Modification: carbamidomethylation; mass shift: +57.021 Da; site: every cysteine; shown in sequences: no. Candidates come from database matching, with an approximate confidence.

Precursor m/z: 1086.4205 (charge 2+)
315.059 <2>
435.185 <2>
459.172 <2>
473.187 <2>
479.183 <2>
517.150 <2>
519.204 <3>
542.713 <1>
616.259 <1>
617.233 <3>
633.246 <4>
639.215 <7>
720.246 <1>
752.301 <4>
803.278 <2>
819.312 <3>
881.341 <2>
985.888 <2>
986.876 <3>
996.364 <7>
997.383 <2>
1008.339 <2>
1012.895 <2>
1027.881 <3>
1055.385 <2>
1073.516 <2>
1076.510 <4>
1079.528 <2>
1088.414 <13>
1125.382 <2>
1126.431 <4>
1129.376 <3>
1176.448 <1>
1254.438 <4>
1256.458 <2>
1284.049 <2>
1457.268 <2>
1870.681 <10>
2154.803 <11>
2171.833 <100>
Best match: MAVCGNGEVEEDEICDCGK
Confidence: 99%
Mods: only the fixed ones
Formula: C83H134N24O36S4
Calculated mass: 2170.8275 Da
Precursor mass error: -0.5 ppm
Intensity explained: 21%
Bonds covered: 10 of 18
Protein match: Disintegrin and metalloproteinase domain-containing protein 2 (Adam2, Q60718)
Position in protein: 389-407
Measured neutral mass: 2170.826 Da
Labelled peaks: y4+ at 479.183, b5+ at 519.204, b6+ at 633.246, y5+ at 639.215, y6+ at 752.301, b8+ at 819.312, y7+ at 881.341, y8+ at 996.364, b11+ at 1176.448, y10+ at 1254.438, y16+ at 1870.681

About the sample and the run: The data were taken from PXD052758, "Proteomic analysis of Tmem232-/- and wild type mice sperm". The sample derives from Mus musculus. The digestion used trypsin. Instrument for these spectra: timsTOF Pro. Processing: isotope clusters collapsed and converted to charge 1; other peaks left as measured.